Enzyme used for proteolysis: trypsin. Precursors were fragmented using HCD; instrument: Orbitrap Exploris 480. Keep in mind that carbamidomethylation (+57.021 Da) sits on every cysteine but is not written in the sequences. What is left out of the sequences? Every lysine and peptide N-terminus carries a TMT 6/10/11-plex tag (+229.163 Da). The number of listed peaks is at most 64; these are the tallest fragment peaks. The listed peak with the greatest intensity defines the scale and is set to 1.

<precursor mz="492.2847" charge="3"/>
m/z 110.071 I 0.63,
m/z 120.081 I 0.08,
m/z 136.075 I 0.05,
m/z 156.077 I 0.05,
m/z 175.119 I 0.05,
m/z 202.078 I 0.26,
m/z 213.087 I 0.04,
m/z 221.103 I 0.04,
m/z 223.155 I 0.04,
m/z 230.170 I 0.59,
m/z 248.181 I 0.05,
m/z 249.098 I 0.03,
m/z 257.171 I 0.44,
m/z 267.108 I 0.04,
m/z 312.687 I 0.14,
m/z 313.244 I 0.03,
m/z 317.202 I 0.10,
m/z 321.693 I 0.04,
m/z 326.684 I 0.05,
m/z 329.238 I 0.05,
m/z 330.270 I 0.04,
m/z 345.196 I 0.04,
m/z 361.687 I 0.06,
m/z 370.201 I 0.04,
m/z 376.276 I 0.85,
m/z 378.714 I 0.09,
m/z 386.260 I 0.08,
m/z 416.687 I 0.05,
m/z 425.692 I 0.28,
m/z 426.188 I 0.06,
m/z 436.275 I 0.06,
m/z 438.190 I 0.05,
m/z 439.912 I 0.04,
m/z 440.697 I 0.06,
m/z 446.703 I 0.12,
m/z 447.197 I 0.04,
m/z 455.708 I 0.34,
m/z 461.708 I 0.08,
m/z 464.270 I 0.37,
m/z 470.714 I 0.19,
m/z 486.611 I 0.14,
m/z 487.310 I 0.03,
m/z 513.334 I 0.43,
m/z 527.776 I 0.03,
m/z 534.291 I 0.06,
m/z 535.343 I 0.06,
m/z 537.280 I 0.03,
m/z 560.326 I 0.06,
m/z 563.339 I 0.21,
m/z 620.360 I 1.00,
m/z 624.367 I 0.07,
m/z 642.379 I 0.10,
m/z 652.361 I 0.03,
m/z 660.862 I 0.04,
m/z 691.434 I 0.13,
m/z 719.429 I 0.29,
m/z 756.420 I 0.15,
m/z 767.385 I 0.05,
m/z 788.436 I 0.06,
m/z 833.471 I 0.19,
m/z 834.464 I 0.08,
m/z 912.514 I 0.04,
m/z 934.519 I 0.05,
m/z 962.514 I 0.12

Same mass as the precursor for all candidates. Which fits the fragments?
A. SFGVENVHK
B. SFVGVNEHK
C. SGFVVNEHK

Result: B, SFVGVNEHK. A count of matched b and y ions gives 7 for A, 15 for B and 12 for C.

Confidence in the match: 99%
Interpreted peaks:
110.071	Imm-H
120.081	Imm-F
230.170	whole tag
249.098	int(EH-H2O)
257.171	y2++
267.108	int(EH)
312.687	y3-H2O++
317.202	b1
321.693	y3++
370.201	y4-NH3++
376.276	y1
378.714	y4++
436.275	a2
464.270	b2
486.611	parent-NH3+++
513.334	y2
535.343	a3
563.339	b3
620.360	b4
624.367	y3-H2O
642.379	y3
691.434	a5
719.429	b5
756.420	y4
833.471	b6
912.514	y6
934.519	a7
962.514	b7